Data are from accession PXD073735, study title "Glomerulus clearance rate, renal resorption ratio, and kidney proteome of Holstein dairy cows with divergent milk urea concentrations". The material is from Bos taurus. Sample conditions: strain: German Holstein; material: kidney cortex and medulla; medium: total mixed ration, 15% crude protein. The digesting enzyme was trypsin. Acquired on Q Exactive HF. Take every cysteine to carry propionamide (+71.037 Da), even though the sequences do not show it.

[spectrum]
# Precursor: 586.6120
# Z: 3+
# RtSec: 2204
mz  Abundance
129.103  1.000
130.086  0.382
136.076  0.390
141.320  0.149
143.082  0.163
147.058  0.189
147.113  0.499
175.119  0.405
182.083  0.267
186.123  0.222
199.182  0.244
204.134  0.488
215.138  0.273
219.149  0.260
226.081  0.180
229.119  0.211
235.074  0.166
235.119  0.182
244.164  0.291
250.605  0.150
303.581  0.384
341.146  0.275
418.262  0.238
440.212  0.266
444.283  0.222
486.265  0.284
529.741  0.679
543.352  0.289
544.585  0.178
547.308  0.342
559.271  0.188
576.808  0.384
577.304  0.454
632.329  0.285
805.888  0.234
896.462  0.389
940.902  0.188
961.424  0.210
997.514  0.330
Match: M(+15.99)SQNFHTSYVETLGK, very strong, 99%
PTMs: oxidation on M1 | Theoretical neutral mass: 1756.8090 Da | Bond coverage: 8 of 14 | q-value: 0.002 | From protein: Microtubule actin crosslinking factor 1 (MACF1, A0AAA9T0L5) | Organism: Bos taurus | Neutral mass: 1756.814 Da | Order taken from the database: Q3-H6, S8-V10, T12-L13
Labelled peaks: 129.103 = y(1)-18, 130.086 = y(1)-17, 136.076 = immonium Y, 147.113 = y(1), 186.123 = y(2)-18, 204.134 = y(2), 235.074 = b(2), 418.262 = y(4), 547.308 = y(5), 559.271 = y(10)-17^2+, 632.329 = y(11)-18^2+, 805.888 = y(14)^2+, 896.462 = y(8), 997.514 = y(9)